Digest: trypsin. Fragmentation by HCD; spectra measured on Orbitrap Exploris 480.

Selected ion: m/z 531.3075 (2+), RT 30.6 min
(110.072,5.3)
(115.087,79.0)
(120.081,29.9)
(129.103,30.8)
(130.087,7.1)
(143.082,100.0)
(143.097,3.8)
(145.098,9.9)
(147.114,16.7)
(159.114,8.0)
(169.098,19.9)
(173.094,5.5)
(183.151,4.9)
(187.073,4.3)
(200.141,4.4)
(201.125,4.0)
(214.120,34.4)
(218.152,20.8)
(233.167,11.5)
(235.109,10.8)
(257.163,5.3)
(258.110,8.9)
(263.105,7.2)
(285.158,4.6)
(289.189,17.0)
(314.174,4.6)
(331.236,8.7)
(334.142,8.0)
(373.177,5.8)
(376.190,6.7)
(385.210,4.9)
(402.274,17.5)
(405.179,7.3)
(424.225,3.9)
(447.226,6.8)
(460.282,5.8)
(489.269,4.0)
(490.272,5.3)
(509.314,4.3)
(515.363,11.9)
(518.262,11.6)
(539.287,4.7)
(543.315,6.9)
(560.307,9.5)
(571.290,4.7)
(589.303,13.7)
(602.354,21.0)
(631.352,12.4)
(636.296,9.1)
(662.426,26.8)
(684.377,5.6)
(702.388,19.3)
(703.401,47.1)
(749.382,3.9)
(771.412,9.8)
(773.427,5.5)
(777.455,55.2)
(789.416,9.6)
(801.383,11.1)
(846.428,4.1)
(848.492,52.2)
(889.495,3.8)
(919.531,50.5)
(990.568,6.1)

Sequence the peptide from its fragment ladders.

For the precursor at m/z 531.3075 in charge state 2+, the neutral mass is 1060.600 Da.

Beginning at water plus a proton (19.018), read the y ions from the C-terminus:
y1 147.114: +128.096 = K
y2 218.152: +71.038 = A
y3 289.189: +71.037 = A
y4 402.274: +113.085 = L/I
y5 515.363: +113.089 = L/I
y6 662.426: +147.063 = F
y7 777.455: +115.029 = D
y8 848.492: +71.037 = A
y9 919.531: +71.039 = A
y10 990.568: +71.037 = A
End of the y ladder to MH+: 71.04 = A

b ladder from the N-terminus, baseline proton = 1.007:
b2 143.082: +142.075 = maybe A + A
b3 214.120: +71.038 = A
b4 285.158: +71.038 = A
b? 773.427: +488.269 = unidentified residues
Step from the final b ion to the whole peptide (MH+ - H2O): 270.17 = unidentified residues

The matched peptide reads AAAADFLLAAK and has a calculated mass of 1060.592 Da. Note that the steps do not separate L from I.

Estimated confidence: very high
Labelled peaks:
143.082 b2
115.087 a2
777.455 y7
848.492 y8
919.531 y9
214.120 b3
129.103 y1-H2O
120.081 immonium F
662.426 y6
218.152 y2
402.274 y4
289.189 y3
147.114 y1
515.363 y5
258.110 internal AAD
334.142 internal ADF
405.179 internal AADF
130.087 y1-NH3
447.226 internal ADFL
376.190 internal DFL
990.568 y10
773.427 b8
257.163 a4
285.158 b4
200.141 y2-H2O
187.073 internal AD
201.125 y2-NH3
Probable co-eluting peptide: DFKPTLSVTAAELAK, charge 3, m/z 530.97; its peaks: b2 263.105, y3 331.236, y4 460.282, b5 589.303, y6 602.354, b6 702.388, y7 703.401, b7 789.416